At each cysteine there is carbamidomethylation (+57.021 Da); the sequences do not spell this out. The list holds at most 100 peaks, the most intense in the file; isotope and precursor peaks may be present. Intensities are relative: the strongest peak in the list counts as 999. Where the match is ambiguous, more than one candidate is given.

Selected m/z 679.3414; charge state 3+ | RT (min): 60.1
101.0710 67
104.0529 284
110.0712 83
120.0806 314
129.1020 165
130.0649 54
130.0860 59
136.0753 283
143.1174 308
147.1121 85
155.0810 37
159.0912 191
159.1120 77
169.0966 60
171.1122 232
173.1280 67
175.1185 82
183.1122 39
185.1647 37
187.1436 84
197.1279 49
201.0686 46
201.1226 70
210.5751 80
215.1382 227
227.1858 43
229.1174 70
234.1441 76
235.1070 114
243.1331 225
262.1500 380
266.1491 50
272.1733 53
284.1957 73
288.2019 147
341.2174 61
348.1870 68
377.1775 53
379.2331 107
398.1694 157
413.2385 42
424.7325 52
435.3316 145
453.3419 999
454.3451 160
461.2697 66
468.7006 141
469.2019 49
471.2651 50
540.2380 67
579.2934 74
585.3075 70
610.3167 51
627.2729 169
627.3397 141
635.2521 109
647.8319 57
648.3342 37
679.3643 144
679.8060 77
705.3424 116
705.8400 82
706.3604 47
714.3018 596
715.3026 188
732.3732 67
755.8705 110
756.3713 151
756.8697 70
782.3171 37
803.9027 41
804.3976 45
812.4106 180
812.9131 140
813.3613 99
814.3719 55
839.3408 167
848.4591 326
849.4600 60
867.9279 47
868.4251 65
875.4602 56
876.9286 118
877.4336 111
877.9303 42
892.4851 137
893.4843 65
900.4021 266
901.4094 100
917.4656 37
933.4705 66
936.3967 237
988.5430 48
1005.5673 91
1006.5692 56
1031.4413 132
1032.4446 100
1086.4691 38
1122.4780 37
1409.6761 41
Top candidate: ITLGNQPPAIMSVSSYDSR
Est. probability: 99%
Modified residues: none
Chemical formula: C87H142N24O30S
Theoretical neutral mass: 2035.0044 Da
Mass error: -1.0 ppm
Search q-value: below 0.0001
Observed mass: 2035.002 Da
Order taken from the database: I1-T2, L3-Q6, P7-A9
Fragment annotation:
101.0710 immonium Q
104.0529 immonium M
136.0753 immonium Y
175.1185 y1
187.1436 a2
197.1279 b2-H2O
215.1382 b2
262.1500 y2
266.1491 internal PPA
377.1775 y3
379.2331 internal PPAI
540.2380 y4
610.3167 b6-NH3
627.2729 y5
627.3397 b6
705.3424 y13++
705.8400 y13++ 13C
714.3018 y6
715.3026 y6 13C
813.3613 y7
814.3719 y7 13C
875.4602 b9-NH3
892.4851 b9
893.4843 b9 13C
900.4021 y8
901.4094 y8 13C
988.5430 b10-NH3
1005.5673 b10
1006.5692 b10 13C
1031.4413 y9
1032.4446 y9 13C
1409.6761 y13

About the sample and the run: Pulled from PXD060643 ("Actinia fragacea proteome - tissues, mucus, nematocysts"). Organism: Actinia fragacea. Conditions of this sample: material: nematocysts; extract: SDT buffer protein extract, trypsin digest. Digested with trypsin. Instrument | Q Exactive HF.